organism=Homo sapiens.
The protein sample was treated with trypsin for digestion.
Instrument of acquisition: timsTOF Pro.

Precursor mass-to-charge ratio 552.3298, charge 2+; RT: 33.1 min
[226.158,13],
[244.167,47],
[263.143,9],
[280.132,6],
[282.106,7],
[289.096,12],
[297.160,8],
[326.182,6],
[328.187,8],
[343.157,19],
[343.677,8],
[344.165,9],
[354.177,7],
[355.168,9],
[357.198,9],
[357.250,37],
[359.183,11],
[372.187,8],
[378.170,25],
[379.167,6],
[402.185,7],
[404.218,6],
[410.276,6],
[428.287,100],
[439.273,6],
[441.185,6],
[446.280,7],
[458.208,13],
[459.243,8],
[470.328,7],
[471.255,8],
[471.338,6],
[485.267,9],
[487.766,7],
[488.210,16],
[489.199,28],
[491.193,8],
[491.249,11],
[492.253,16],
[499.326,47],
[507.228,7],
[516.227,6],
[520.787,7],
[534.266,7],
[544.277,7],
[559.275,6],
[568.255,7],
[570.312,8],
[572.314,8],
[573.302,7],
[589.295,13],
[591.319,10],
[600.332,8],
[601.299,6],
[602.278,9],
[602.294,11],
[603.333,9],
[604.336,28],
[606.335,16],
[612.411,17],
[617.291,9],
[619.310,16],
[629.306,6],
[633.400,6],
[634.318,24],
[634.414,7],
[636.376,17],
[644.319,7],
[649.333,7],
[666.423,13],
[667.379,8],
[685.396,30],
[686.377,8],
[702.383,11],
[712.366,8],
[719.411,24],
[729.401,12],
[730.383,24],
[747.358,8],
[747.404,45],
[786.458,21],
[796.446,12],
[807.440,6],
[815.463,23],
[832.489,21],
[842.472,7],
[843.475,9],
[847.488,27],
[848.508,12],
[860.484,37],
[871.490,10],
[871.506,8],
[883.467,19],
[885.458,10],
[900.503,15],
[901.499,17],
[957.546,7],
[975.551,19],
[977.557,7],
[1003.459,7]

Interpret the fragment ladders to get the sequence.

With m/z 552.3298 and charge 2+, the precursor has a neutral mass of 1102.645 Da.

y ladder from the C-terminus, baseline water + proton = 19.018:
y2 244.167: +225.149 = a gap that could be K + P
y3 357.250: +113.083 = L/I
y4 470.328: +113.078 = L/I
y5 633.400: +163.072 = Y
y7 847.488: +214.088 = a gap that could be D + V
y8 975.551: +128.063 = Q
Step from the last y ion to MH+: 128.10 = K

Starting from a proton (1.007), the b series reads from the N-terminus:
b ion 372.187: +371.180 = a stretch of undetermined residues
b ion 471.255: +99.068 = V
b ion 634.318: +163.063 = Y
b ion 747.404: +113.086 = L/I
b ion 860.484: +113.080 = L/I
b ion 957.546: +97.062 = P
Remaining mass between the last b ion and MH+ - H2O: 128.10 = K

b 372.187 plus y 847.488 differs from the neutral mass plus two protons by 115.02 = D

KQDVYLLPK is the matched peptide, and its calculated mass is 1102.639 Da. The masses do not tell L from I, so that choice is not read from the ladders.

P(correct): 0.99
Annotated peaks:
mz,ion
244.167,y2
357.250,y3
470.328,y4
633.400,y5
847.488,y7
975.551,y8
372.187,b3
471.255,b4
634.318,b5
747.404,b6
860.484,b7
957.546,b8
354.177,b3-H2O
355.168,b3-NH3
617.291,b5-NH3
729.401,b6-H2O
730.383,b6-NH3
842.472,b7-H2O
843.475,b7-NH3
719.411,a6
832.489,a7
491.249,DVYL internal